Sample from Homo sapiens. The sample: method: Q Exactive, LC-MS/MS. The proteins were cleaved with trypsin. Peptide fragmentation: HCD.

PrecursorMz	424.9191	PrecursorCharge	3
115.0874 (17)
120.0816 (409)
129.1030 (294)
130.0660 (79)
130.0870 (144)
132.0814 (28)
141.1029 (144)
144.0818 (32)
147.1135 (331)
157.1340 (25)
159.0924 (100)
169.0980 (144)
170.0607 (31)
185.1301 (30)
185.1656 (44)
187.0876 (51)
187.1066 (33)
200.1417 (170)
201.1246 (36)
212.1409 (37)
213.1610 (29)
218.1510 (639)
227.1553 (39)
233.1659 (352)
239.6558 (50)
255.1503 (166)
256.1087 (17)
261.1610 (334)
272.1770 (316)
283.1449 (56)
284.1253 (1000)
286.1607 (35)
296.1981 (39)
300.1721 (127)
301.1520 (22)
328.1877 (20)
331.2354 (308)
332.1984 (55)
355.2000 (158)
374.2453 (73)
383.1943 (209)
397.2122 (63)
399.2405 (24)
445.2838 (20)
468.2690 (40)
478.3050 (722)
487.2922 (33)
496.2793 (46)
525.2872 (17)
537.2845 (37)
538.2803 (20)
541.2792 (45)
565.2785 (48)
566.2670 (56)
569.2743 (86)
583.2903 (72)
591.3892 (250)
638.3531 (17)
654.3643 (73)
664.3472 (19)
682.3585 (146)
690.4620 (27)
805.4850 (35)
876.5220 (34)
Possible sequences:
- WLPADVIFLAK, confident
Modified residues: none
Formula: C64H97N13O14
Theoretical neutral mass: 1271.7278 Da
Precursor mass error: +6.0 ppm
Cleavages seen: 9 of 10
Protein match: Long-chain fatty acid transport protein 5 (SLC27A5, Q9Y2P5)
Stretches of unproven order: W1-L2
Peaks accounted for: 147.1135 (y1) | 218.1510 (y2) | 331.2354 (y3) | 478.3050 (y4) | 239.6558 (y4++) | 591.3892 (y5) | 296.1981 (y5++) | 690.4620 (y6) | 805.4850 (y7) | 876.5220 (y8) | 487.2922 (y9++) | 300.1721 (b2) | 583.2903 (b5) | 682.3585 (b6) | 129.1030 (y1-H2O) | 130.0870 (y1-NH3) | 200.1417 (y2-H2O) | 201.1246 (y2-NH3) | 565.2785 (b5-H2O) | 664.3472 (b6-H2O) | 272.1770 (a2) | 654.3643 (a6) | 141.1029 (PA-CO internal) | 157.1340 (LA-CO internal) | 169.0980 (PA internal) | 185.1301 (LA internal) | 185.1656 (VI-CO internal) | 213.1610 (VI internal) | 233.1659 (IF-CO internal) | 261.1610 (IF internal) | 284.1253 (PAD internal) | 328.1877 (DVI internal) | 332.1984 (FLA internal) | 374.2453 (IFL internal) | 383.1943 (PADV internal) | 397.2122 (LPAD internal) | 445.2838 (IFLA internal) | 496.2793 (PADVI internal) | 120.0816 (Imm-F) | 159.0924 (Imm-W)